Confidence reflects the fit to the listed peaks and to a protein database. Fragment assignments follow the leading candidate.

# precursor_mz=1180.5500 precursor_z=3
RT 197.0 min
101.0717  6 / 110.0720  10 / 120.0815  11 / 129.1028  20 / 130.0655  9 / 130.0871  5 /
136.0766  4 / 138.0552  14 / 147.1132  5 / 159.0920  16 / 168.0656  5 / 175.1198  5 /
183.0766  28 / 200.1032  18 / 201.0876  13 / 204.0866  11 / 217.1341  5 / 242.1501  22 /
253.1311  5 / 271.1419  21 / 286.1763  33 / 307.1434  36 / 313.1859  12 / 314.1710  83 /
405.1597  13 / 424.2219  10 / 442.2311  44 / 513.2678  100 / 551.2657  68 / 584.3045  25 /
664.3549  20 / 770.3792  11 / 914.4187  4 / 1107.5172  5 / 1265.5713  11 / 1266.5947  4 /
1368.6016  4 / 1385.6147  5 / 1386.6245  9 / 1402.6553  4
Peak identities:
* 101.0717 = immonium Q
* 110.0720 = immonium H
* 120.0815 = immonium F
* 129.1028 = y1-H2O
* 130.0871 = y1-NH3
* 136.0766 = immonium Y
* 147.1132 = y1
* 159.0920 = immonium W
* 183.0766 = b2-H2O
* 200.1032 = internal QA
* 201.0876 = b2
* 242.1501 = internal IQ
* 271.1419 = internal QAA
* 286.1763 = a3
* 307.1434 = y2
* 313.1859 = internal AIQ
* 314.1710 = b3
* 405.1597 = internal PFC(+57.02)
* 424.2219 = b4-H2O
* 442.2311 = b4
* 513.2678 = b5
* 551.2657 = y4
* 584.3045 = b6
* 664.3549 = y5
* 770.3792 = b7
* 1107.5172 = y9
* 1265.5713 = y11
* 1402.6553 = y12
Peptide: (+42.01)-SAIQAAWPSGTEC(+57.02)IAKYNFHGTAEQDLPFC(+57.02)K
Assignment confidence: very likely
Precursor error: -0.1 ppm
Share of listed intensity explained: 89%
Bonds covered: 13 of 30
Species: Homo sapiens
Neutral mass: 3538.628 Da
Residues whose order the peaks leave open: S1-A2, P8-F19, G21-T22, A23-D26, P28-F29

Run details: Sample: Homo sapiens. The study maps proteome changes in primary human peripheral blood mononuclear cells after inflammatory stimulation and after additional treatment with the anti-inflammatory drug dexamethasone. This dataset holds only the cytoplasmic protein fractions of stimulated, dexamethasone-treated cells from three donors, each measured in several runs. Experimental condition: material: peripheral blood mononuclear cells; treatment: inflammatory stimulation plus dexamethasone; extract: cytoplasmic proteins. For digestion, trypsin was used. Peptides were fragmented with HCD.